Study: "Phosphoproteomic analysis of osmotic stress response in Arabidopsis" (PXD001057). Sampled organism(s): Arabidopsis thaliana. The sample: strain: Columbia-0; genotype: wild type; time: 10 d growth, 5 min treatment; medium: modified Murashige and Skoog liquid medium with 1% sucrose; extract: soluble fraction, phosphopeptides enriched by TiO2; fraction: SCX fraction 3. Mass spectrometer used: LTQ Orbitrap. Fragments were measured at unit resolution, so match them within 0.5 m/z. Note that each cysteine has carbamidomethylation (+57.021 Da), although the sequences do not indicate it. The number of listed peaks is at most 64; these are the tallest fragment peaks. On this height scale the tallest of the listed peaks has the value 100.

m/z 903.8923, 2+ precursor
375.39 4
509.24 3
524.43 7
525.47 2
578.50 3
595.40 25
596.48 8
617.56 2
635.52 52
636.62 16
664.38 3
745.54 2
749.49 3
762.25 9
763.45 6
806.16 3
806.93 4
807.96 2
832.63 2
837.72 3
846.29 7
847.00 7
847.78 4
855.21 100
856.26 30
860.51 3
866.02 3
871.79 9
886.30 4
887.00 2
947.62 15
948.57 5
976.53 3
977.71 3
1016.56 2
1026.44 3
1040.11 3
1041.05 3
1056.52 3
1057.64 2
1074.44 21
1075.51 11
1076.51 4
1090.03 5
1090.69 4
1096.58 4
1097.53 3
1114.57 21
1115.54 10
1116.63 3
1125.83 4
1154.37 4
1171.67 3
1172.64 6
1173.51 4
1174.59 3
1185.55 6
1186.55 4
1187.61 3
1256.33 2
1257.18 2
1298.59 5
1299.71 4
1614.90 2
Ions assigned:
375.39  y3
635.52  y5
947.62  y8
1114.57  y9
1185.55  y10
1298.59  y11
509.24  b4
860.51  b7
1172.64  b10
617.56  y5-H2O
745.54  y6-H2O
832.63  y7-H2O
1016.56  y9-H3PO4
1096.58  y9-H2O
524.43  b5-H3PO4
595.40  b6-H3PO4
762.25  b7-H3PO4
1026.44  b9-H2O
1074.44  b10-H3PO4
1154.37  b10-H2O
1171.67  b11-H3PO4
855.21  parent-H3PO4++
525.47  b5-H3PO4 iso1
596.48  b6-H3PO4 iso1
636.62  y5 iso1
948.57  y8 iso1
1075.51  b10-H3PO4 iso1
1115.54  y9 iso1
1173.51  b10 iso1
1186.55  y10 iso1
1299.71  y11 iso1
Proposed peptide: VNS(ph)QLAS(ph)PSQPYSLR
Confidence in the match: very strong, 98%
Elemental formula: C71H117N21O30P2
Species: Arabidopsis thaliana
Neutral mass: 1805.770 Da